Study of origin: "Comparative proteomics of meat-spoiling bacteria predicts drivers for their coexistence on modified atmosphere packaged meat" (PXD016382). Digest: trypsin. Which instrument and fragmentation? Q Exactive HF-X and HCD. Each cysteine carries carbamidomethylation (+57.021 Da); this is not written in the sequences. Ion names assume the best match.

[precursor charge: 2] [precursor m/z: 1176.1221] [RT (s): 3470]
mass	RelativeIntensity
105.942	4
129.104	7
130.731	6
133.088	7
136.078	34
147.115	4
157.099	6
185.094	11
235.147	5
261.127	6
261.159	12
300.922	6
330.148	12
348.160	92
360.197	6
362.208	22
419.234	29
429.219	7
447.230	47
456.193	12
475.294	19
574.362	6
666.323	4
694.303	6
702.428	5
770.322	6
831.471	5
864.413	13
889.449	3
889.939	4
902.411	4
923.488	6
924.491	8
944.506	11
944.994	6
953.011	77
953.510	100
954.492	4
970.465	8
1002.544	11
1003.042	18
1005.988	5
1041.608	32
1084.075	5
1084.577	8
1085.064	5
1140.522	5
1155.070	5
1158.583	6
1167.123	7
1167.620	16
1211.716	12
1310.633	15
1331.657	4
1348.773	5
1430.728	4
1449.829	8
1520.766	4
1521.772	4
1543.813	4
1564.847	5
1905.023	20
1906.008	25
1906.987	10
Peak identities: y_1 = 147.115, y_2 = 261.159, y_3 = 362.208, y_4 = 475.294, y_5 = 574.362, y_6 = 702.428, y_7 = 831.471, y_9 = 1041.608, y_11 = 1211.716, y_12 = 1348.773, y_13 = 1449.829, y_14 = 1564.847, y_17 = 1905.023, y_17 2+ = 953.011, y_18 2+ = 1002.544, y_19 2+ = 1084.075, b_2 = 185.094, b_3 = 348.160, b_4 = 447.230, b_8 = 902.411, b_10 = 1140.522, b_12 = 1310.633, b_14 = 1520.766, b_16 2+ = 889.449, y_1-H2O = 129.104, b_3-H2O = 330.148, b_4-H2O = 429.219, a_2 = 157.099, a_4 = 419.234, precursor-H2O 2+ = 1167.123, int PY = 261.127, int PYV = 360.197, int PGWD = 456.193, int PGWDTH = 694.303, Y immonium = 136.078, y_17 2+ M+1 = 953.510, y_18 2+ M+1 = 1003.042, y_19 2+ M+1 = 1084.577, precursor-H2O 2+ M+1 = 1167.620, b_14 M+1 = 1521.772
Best match: SPYVPGWDTHGLPIEQVLTNK 99%
Precursor mass error: +14.4 ppm
Cleavages seen: 15 of 20
Protein match: Isoleucine--tRNA ligase (ileS, A0AAW9KAK8)
Measured neutral mass: 2350.230 Da
Order taken from the database: S1-P2, P5-W7, G11-L12, P13-I14